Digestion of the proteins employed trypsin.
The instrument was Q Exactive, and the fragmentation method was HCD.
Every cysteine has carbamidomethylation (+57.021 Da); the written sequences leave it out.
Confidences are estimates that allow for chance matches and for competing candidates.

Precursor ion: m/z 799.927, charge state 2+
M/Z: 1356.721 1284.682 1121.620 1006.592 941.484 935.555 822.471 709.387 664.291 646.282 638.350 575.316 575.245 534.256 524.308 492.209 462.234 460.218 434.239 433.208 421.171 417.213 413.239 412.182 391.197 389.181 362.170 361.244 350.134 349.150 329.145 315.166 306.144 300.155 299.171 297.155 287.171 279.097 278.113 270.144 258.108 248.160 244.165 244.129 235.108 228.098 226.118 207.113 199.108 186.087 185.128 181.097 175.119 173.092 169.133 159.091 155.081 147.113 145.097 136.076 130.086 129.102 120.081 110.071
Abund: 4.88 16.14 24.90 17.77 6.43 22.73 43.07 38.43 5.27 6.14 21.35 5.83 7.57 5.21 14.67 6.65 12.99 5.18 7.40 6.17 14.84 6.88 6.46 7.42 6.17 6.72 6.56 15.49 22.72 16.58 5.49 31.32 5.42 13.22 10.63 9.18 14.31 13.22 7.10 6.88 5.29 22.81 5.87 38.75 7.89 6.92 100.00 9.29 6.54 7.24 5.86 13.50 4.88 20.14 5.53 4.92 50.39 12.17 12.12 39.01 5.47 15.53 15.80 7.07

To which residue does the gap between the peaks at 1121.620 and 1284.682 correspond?
The gap comes to 163.062. The residue that fits is tyrosine (Y), residue mass 163.063.

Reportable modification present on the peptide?
No.

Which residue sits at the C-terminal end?
That is lysine (K).

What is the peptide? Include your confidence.
1. ATAAYDAIIANYLTK - 0.99

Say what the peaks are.
| m/z | ion |
|---|---|
| 226.118 | b3-H2O |
| 155.081 | b2-H2O |
| 822.471 | y7 |
| 136.076 | imm. Y |
| 244.129 | b3 |
| 709.387 | y6 |
| 315.166 | b4 |
| 1121.620 | y10 |
| 248.160 | y2 |
| 935.555 | y8 |
| 350.134 | AYD internal |
| 638.350 | y5 |
| 173.092 | b2 |
| 1006.592 | y9 |
| 349.150 | ANY internal |
| 1284.682 | y11 |
| 129.102 | y1-H2O |
| 361.244 | y3 |
| 421.171 | AAYD internal |
| 524.308 | y4 |
| 287.171 | a4 |
| 279.097 | YD internal |
| 300.155 | DAI internal |
| 462.234 | IANY internal |
| 147.113 | y1 |
| 145.097 | a2 |
| 299.171 | IAN internal |
| 207.113 | AY-CO internal |
| 297.155 | b4-H2O |
| 235.108 | AY internal |
| 575.245 | b6-H2O |
| 186.087 | AN internal |
| 278.113 | NY internal |
| 413.239 | DAII internal |
| 391.197 | NYL internal |
| 646.282 | b7-H2O |
| 185.128 | AI internal |
| 130.086 | y1-NH3 |
| 306.144 | AAY internal |
| 664.291 | b7 |
| 460.218 | b5-H2O |

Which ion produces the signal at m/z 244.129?
Ion b3 is the peak at m/z 244.129: the first 3 residues (ATA), charge 1+.

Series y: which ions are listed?
y1, y2, y3, y4, y5, y6, y7, y8, y9, y10 and y11.

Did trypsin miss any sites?
It has none.

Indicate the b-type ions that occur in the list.
b2, b3, b4 and b7.